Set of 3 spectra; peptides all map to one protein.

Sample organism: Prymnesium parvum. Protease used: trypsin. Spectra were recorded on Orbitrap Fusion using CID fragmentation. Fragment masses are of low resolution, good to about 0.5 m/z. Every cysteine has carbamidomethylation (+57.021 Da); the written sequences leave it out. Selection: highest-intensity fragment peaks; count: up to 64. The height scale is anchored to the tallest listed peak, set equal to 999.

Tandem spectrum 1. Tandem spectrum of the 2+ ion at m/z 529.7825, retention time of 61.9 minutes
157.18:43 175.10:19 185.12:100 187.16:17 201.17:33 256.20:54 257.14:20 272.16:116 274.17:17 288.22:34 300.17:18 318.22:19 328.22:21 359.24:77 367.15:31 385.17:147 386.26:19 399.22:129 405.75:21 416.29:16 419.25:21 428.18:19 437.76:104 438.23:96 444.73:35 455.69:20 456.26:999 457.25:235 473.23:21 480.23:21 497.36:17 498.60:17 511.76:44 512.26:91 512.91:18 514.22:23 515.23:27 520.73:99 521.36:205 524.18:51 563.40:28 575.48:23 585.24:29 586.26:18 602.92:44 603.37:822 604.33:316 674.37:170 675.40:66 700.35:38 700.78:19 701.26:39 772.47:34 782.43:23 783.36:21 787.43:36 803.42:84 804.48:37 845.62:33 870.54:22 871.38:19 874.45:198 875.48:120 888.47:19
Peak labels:
175.10,y1
272.16,y2
359.24,y3
603.37,y5
674.37,y6
803.42,y7
874.45,y8
437.76,y8^2
185.12,b2
256.20,b3
385.17,b4
700.35,b7
787.43,b8
367.15,b4-H2O
438.23,b5-H2O or y4-H2O
456.26,y4 or b5
520.73,prec-H2O^2
386.26,b4 iso1
604.33,y5 iso1
675.40,y6 iso1
804.48,y7 iso1
875.48,y8 iso1
Shortlist:
  ALAEAFPSPR, very high

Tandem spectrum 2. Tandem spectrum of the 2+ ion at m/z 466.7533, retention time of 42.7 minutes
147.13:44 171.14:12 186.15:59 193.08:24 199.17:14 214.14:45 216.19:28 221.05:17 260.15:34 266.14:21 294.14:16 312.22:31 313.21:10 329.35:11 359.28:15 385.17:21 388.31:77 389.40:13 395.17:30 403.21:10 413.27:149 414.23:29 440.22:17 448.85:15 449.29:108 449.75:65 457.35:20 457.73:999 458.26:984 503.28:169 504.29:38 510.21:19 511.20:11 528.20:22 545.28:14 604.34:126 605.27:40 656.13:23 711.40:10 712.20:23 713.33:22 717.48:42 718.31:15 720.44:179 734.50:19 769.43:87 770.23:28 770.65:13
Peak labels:
147.13,y1
260.15,y2
388.31,y3
503.28,y4
604.34,y5
717.48,y6
216.19,b2
545.28,b5
312.22,b3-NH3
413.27,b4-NH3
528.20,b5-NH3
769.43,b7-NH3
457.73,prec-H2O^2
389.40,y3 iso1
414.23,b4-NH3 iso1
504.29,y4 iso1
605.27,y5 iso1
718.31,y6 iso1
770.23,b7-NH3 iso1
Shortlist:
  QSLTDQLK, very high

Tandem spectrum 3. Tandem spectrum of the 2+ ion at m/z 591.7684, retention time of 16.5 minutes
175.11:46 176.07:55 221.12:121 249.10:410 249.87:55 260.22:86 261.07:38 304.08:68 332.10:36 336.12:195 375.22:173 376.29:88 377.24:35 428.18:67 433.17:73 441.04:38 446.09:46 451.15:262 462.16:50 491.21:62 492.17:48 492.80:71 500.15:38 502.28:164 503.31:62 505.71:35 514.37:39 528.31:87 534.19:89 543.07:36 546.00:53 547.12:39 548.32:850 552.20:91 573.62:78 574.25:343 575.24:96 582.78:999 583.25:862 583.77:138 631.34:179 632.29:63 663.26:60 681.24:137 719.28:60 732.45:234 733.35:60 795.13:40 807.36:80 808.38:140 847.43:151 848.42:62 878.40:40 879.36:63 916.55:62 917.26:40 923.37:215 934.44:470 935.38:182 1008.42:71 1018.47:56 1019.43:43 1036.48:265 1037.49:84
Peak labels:
260.22,y2
502.28,y4
631.34,y5
732.45,y6
847.43,y7
934.44,y8
249.10,b2
336.12,b3
451.15,b4
552.20,b5
681.24,b6
923.37,b8
1036.48,b9
433.17,b4-H2O
534.19,b5-H2O
663.26,b6-H2O
1018.47,b9-H2O
221.12,a2
1008.42,a9
582.78,prec-H2O^2
503.31,y4 iso1
632.29,y5 iso1
733.35,y6 iso1
848.42,y7 iso1
935.38,y8 iso1
1037.49,b9 iso1
Shortlist:
  [-17.0265]-QHSDTENQIK, very high

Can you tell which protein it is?
BRK domain-containing protein (AB1Y20_013409, A0AB34IFQ7).